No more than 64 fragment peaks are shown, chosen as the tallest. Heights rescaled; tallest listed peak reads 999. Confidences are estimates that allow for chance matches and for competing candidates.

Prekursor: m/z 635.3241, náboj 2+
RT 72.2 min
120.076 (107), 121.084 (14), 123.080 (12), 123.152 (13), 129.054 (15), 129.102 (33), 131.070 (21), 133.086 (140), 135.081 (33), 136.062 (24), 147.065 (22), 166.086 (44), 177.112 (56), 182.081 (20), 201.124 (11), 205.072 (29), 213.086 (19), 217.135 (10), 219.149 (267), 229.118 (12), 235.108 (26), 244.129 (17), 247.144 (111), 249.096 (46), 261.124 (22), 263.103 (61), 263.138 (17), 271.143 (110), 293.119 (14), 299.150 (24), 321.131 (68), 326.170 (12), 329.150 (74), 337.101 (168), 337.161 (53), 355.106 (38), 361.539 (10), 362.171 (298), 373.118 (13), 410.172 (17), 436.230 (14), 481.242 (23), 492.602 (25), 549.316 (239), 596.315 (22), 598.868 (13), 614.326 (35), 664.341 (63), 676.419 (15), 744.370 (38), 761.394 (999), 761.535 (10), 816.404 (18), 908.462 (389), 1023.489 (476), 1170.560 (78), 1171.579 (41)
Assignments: 166.086 (y1 +F), 436.230 (y3 +NR), 549.316 (y4 +L), 664.341 (y5 +D), 761.394 (y6 +P), 908.462 (y7 +F), 1023.489 (y8 +D), 1170.560 (y9 +F), 247.144 (b2 +VF), 362.171 (b3 +D), 744.370 (y6-NH3), 219.149 (a2), 201.124 (DL-CO internal), 213.086 (PD internal), 229.118 (DL internal), 235.108 (FD-CO internal), 263.103 (FD internal), 326.170 (PDL internal), 410.172 (FDF internal), 596.315 (PDLNR internal)
Peptide: VFDFPDLNRF [firm, 99%]
Calculated mass: 1268.6190 Da; Intensity explained: 69%; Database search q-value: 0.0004; Protein's organism: Homo sapiens; Measured neutral mass: 1268.634 Da

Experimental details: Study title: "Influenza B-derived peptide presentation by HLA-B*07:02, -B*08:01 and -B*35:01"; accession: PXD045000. The sample under study is from Homo sapiens. Recorded for this sample: strain: C1R.B*35:01; material: B-lymphoblastoid cells; genotype: transfected with HLA-B*35:01; treatment: uninfected; extract: HLA class I peptides immunopurified with W6/32 antibody; fraction: pool 2. Sample preparation did not include digestion with a protease. The experiment used Q Exactive as its mass spectrometer.